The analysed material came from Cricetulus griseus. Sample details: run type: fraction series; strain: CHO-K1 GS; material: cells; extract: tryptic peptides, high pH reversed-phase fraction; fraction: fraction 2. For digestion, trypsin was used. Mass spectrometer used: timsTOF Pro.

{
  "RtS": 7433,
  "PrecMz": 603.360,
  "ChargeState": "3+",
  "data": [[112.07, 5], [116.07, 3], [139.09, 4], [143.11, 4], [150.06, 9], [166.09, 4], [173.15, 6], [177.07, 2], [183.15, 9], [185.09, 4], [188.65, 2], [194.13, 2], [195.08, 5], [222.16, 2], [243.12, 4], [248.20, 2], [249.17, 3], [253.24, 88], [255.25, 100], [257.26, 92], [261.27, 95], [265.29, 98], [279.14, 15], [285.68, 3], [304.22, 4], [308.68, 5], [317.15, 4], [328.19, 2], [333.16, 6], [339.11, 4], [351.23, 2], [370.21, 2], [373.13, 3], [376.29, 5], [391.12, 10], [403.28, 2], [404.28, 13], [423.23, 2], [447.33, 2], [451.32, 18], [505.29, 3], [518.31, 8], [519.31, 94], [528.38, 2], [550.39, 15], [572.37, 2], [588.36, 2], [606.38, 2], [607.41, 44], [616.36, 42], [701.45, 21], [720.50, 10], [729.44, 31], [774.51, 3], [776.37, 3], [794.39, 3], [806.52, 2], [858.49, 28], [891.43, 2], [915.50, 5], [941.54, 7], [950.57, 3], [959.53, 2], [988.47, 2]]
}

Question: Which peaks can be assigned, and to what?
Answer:
m/z 451.32: y1 +K(+304.21)
m/z 550.39: y2 +V
m/z 607.41: y3 +G
m/z 720.50: y4 +L
m/z 950.57: y6 +TE
m/z 404.28: b1 +(+304.21)-V
m/z 519.31: b2 +D
m/z 616.36: b3 +P
m/z 729.44: b4 +I
m/z 858.49: b5 +E
m/z 959.53: b6 +T
m/z 941.54: b6-H2O
m/z 376.29: a1
m/z 588.36: a3
m/z 701.45: a4

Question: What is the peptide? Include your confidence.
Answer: (+304.21)-VDPIETELGVK(+304.21), probability 99%

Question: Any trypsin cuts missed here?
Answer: No.

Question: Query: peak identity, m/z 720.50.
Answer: m/z 720.50 is labelled y4, which refers to the last 4 residues (LGVK), charge 1+.